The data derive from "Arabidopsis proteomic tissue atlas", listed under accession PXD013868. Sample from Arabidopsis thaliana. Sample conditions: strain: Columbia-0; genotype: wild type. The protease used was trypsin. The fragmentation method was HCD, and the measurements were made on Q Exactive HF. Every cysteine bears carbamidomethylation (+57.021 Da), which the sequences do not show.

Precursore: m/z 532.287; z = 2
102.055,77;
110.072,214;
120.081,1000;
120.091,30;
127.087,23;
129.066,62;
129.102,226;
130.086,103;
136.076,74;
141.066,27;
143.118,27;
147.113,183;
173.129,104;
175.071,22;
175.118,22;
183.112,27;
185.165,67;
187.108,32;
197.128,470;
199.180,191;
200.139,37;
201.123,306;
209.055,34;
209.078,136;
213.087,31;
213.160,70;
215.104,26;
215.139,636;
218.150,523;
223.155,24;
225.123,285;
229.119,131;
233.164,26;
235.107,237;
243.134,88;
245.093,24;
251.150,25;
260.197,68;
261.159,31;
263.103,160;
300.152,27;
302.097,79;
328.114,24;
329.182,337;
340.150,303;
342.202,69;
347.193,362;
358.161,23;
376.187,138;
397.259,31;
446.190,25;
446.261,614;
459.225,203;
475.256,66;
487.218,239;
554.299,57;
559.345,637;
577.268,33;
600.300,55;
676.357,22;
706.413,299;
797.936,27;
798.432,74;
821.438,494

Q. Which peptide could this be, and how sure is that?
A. ELDFLVEAK
Certainty: 0.99
Competing matches: none

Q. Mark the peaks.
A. 102.055 a1+ | 120.081 Imm-F | 129.102 y1-H2O+ | 130.086 y1-NH3+ | 147.113 y1+ | 185.165 internal LV-CO | 200.139 y2-H2O+ | 201.123 y2-NH3+ | 213.160 internal LV | 215.139 a2+ | 218.150 y2+ | 225.123 b2-H2O+ | 229.119 internal LD | 233.164 internal FL-CO | 235.107 internal DF-CO | 243.134 b2+ | 261.159 internal FL | 263.103 internal DF | 329.182 y3-H2O+ | 340.150 b3-H2O+ | 342.202 internal LVE | 347.193 y3+ | 358.161 b3+ | 376.187 internal LDF | 446.261 y4+ | 475.256 internal DFLV | 487.218 b4-H2O+ | 559.345 y5+ | 600.300 b5-H2O+ | 706.413 y6+ | 821.438 y7+

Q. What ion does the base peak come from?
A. The ion Imm-F accounts for m/z 120.081: the immonium ion of phenylalanine.